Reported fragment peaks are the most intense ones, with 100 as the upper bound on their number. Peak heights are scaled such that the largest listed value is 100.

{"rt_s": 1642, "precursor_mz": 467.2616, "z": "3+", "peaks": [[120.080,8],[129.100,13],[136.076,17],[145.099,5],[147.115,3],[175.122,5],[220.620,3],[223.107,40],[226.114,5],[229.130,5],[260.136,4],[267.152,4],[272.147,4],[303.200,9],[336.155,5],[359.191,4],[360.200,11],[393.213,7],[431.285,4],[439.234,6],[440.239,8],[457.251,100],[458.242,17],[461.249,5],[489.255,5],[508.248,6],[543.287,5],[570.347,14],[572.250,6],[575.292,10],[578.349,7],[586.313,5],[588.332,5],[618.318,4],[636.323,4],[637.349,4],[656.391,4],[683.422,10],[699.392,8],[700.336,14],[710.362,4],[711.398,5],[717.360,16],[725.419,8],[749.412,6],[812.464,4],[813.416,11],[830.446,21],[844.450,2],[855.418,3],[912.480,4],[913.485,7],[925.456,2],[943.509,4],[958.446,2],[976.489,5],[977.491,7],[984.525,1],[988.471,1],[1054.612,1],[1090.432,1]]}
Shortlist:
  MKTQVEILPQGR, probability 99%
Mods: none
Elemental formula: C60H106N18O18S
Mass error: -1.7 ppm
Matched intensity: 43%
Bonds covered: 7 of 11
Order not shown by the fragments: M1-Q4, Q10-G11
Peak labels: y1 at 175.122; y4-17^2 at 220.620; y4^2 at 229.130; b6^2 at 359.191; y3 at 360.200; y4 at 457.251; b4 at 489.255; y5 at 570.347; y6 at 683.422; b6-17 at 700.336; b6 at 717.360; y7 at 812.464; b7-17 at 813.416; b7 at 830.446

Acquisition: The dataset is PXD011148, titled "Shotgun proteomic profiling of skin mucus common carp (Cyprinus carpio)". Species of origin: Cyprinus carpio. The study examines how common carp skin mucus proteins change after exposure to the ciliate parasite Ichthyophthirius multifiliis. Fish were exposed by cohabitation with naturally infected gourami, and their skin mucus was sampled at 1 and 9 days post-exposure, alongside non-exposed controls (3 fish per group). Experimental condition: material: skin mucus; treatment: Ichthyophthirius multifiliis exposure by cohabitation; time: 9 days post-exposure; group: exposed 9 days. Protease for the digest: trypsin. Recorded on TripleTOF 5600.